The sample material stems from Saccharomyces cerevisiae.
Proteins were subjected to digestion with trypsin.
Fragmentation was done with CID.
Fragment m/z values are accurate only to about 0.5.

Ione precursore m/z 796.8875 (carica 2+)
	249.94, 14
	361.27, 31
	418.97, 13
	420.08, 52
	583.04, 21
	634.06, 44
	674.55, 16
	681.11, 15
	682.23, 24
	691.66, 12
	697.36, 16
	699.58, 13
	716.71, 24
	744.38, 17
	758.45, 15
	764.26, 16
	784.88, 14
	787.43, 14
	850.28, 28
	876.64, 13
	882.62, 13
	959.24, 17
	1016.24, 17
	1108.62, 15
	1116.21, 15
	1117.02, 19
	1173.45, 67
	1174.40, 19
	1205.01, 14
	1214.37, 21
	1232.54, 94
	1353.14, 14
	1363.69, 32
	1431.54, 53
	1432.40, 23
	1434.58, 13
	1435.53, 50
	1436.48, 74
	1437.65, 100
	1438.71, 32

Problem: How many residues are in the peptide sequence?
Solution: Its length is 10 residues.

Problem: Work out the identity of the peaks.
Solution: 361.27 [y2], 420.08 [b1], 583.04 [b2], 634.06 [y5], 682.23 [b3], 959.24 [b5], 1016.24 [b6], 1173.45 [y9], 1174.40 [y9 M+1], 1214.37 [b8-18], 1232.54 [b8]

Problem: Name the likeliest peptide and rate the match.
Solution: (itraq8)-DYVNYGSEWR - firm, 99%

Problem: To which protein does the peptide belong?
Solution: Epsin-5 (ENT5, Q03769), residues 94 to 103.

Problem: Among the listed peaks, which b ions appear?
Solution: b1, b2, b3, b5, b6 and b8.